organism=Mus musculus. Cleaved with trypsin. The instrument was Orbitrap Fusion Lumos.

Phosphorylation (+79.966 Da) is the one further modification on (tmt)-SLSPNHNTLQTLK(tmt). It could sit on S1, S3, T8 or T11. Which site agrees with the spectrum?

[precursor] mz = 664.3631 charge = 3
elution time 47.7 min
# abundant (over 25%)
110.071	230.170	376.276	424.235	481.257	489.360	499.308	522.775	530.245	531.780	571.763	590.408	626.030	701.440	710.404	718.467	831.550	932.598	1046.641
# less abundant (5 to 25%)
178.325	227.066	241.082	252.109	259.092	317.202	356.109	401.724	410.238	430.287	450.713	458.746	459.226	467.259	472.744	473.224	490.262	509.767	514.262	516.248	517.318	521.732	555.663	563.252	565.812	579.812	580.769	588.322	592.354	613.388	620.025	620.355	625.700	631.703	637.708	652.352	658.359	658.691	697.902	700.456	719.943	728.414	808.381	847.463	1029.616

For b1 at 317.202 and b2 at 430.287, S3 gives a match and placement on S1 gives none. b7++ at 530.245, y6 at 932.598 and y7 at 1046.641 can be matched with the modification on S3, but not with it on T8. The modification must be on S3, not on T11, to fit y3 at 590.408, y4 at 718.467 and y5 at 831.550. The site of modification is S3; the peptide is (tmt)-SLS(ph)PNHNTLQTLK(tmt).

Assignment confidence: 99%
Identified fragments: y1 376.28, y2 489.36, y3 590.41, y4 718.47, y5 831.55, y6 932.60, y7 1046.64, y8++ 592.35, y10++ 697.90, b1 317.20, b2 430.29, b5 808.38, b6++ 473.22, b7++ 530.25, b8++ 580.77, y4-H2O 700.46, y4-NH3 701.44, y7-NH3 1029.62, b3-H3PO4 499.31, b5-H3PO4 710.40, b6-H3PO4 847.46, b6-H3PO4++ 424.24, b7-H3PO4++ 481.26, b7-NH3++ 521.73, b8-H3PO4++ 531.78, b8-H2O++ 571.76, b9-H3PO4++ 588.32, b10-H3PO4++ 652.35, precursor-H3PO4+++ 631.70, precursor-H2O+++ 658.36, precursor-NH3+++ 658.69, NH internal 252.11, immonium H 110.07, tag ion 230.17